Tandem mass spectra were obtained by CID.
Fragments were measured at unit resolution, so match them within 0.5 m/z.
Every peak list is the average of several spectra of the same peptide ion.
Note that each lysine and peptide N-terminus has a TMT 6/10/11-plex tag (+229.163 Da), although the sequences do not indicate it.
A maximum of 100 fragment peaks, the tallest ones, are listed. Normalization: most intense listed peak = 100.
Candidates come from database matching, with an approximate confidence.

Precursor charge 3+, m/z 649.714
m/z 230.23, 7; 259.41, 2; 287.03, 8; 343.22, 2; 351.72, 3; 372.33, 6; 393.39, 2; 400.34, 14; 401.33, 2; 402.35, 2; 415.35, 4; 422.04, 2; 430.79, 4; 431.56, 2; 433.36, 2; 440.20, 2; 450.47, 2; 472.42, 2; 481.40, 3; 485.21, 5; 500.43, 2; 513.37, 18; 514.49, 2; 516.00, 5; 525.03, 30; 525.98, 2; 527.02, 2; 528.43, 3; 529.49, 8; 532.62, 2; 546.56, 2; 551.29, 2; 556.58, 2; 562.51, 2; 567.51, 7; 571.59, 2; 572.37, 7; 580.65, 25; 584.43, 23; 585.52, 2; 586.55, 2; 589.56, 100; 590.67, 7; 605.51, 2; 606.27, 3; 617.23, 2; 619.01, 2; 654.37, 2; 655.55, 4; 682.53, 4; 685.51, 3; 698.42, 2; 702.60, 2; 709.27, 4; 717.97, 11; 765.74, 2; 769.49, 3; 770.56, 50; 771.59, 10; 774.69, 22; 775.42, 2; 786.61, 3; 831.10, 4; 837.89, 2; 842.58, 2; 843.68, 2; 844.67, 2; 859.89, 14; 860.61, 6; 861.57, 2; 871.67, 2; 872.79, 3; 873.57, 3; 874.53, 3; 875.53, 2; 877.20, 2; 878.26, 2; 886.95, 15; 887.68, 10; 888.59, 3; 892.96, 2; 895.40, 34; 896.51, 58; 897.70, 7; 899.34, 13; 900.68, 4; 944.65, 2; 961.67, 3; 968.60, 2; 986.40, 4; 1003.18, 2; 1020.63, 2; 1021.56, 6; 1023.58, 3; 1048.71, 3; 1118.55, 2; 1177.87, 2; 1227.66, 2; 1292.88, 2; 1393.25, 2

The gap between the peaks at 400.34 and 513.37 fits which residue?
The observed gap, 113.03, agrees with the residue mass of leucine or isoleucine (L/I), 113.08.

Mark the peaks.
y4 (702.60); y5 2+ (402.35); y6 (860.61); y6 2+ (430.79); y7 (961.67); y7 2+ (481.40); y8 (1048.71); y8 2+ (525.03); y11 2+ (682.53); y12 2+ (717.97); y13 2+ (774.69); y14 2+ (831.10); b2 (400.34); b3 (513.37); b4 (584.43); b5 (655.55); b6 (770.56); b14 2+ (886.95); y3-NH3 (572.37); y4-NH3 (685.51); y6-H2O (842.58); y7-NH3 (944.65); y9-H2O 2+ (580.65); a2 (372.33); y9 2+ or y3 (589.56); b2 isotope (401.33); b4 isotope (585.52); b6 isotope (771.59); y6 isotope (861.57)

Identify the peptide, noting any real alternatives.
GILAADESTGTIGKR (99%)

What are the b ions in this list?
b2, b3, b4, b5, b6 and b14.

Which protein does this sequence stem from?
Fructose-bisphosphate aldolase, cytoplasmic isozyme (P08440), residues 25 to 39.

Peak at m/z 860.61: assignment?
Peak m/z 860.61 -> y6: the last 6 residues (GTIGKR), charge 1+.

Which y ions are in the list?
y4, y5, y6, y7, y8, y11, y12, y13 and y14.